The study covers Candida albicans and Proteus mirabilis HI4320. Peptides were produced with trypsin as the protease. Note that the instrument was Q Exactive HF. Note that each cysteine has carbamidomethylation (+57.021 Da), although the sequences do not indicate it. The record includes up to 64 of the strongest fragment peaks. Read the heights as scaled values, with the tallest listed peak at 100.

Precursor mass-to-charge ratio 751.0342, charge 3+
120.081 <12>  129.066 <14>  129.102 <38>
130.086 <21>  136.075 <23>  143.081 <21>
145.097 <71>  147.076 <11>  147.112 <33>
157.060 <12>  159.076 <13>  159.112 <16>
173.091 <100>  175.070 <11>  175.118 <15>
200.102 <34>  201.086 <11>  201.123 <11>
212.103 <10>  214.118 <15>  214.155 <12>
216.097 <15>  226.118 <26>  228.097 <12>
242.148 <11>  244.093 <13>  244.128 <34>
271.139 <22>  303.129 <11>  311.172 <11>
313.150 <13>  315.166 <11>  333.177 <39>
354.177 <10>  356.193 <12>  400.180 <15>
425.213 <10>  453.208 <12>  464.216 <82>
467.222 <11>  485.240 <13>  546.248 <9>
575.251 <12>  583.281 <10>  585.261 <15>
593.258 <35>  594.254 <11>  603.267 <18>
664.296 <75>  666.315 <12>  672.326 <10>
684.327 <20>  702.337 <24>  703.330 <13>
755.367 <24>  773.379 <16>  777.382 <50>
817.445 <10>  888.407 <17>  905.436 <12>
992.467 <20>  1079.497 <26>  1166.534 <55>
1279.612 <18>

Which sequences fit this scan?
TAASSAGGVAAQLSSSQLAEMGEK (0.99)

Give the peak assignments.
y1 147.112, y3 333.177, y4 464.216, y5 593.258, y6 664.296, y7 777.382, y8 905.436, y9 992.467, y10 1079.497, y11 1166.534, y12 1279.612, b2 173.091, b3 244.128, b7 546.248, b8 603.267, b9 702.337, b10 773.379, y1-H2O 129.102, y1-NH3 130.086, y3-H2O 315.166, y5-H2O 575.251, y8-NH3 888.407, b3-H2O 226.118, b4-H2O 313.150, b5-H2O 400.180, b8-H2O 585.261, b9-H2O 684.327, b10-H2O 755.367, a2 145.097, internal AG 129.066, internal AA 143.081, internal SS-CO 147.076, internal SS-H2O 157.060, internal AS 159.076, internal SS 175.070, internal AQ 200.102, internal AE 201.086, internal LS 201.123, internal GGV 214.118, internal QL-CO 214.155, internal SQ 216.097, internal QL 242.148, internal AAQ 271.139, internal SSQ 303.129

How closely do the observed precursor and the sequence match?
Theoretical m/z 751.0339; mass error +0.4 ppm.